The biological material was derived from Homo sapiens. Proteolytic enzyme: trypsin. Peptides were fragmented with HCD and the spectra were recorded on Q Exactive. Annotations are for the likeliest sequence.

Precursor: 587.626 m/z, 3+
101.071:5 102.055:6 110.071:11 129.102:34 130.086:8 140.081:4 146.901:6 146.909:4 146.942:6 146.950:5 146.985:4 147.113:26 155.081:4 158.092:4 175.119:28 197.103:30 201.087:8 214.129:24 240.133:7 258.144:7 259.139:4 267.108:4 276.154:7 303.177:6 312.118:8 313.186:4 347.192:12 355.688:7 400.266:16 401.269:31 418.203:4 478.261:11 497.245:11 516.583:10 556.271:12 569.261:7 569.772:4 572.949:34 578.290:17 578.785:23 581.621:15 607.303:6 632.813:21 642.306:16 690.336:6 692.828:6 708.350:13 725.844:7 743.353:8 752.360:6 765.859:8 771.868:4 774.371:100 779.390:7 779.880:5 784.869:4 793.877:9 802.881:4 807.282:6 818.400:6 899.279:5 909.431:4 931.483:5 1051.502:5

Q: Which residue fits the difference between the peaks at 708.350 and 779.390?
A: The separation is 71.040, consistent with alanine (A) at residue mass 71.037.

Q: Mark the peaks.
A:
m/z 102.055: Imm-E
m/z 155.081: int PG
m/z 158.092: y1-NH3
m/z 175.119: y1
m/z 197.103: b2-NH3
m/z 214.129: b2
m/z 259.139: y2-NH3
m/z 355.688: b7++
m/z 478.261: y4
m/z 497.245: b5
m/z 516.583: y15+++
m/z 581.621: prec-H2O+++
m/z 607.303: y5
m/z 632.813: y12++
m/z 642.306: b13++
m/z 690.336: y6-H2O
m/z 692.828: b14++
m/z 708.350: y6
m/z 725.844: y14++
m/z 743.353: b15++
m/z 765.859: y15-NH3++
m/z 774.371: y15++
m/z 779.390: y7
m/z 784.869: b16-H2O++
m/z 793.877: b16++
m/z 1051.502: y10

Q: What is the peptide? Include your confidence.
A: GRPGEGRGNTATETTTR
P(correct): 0.99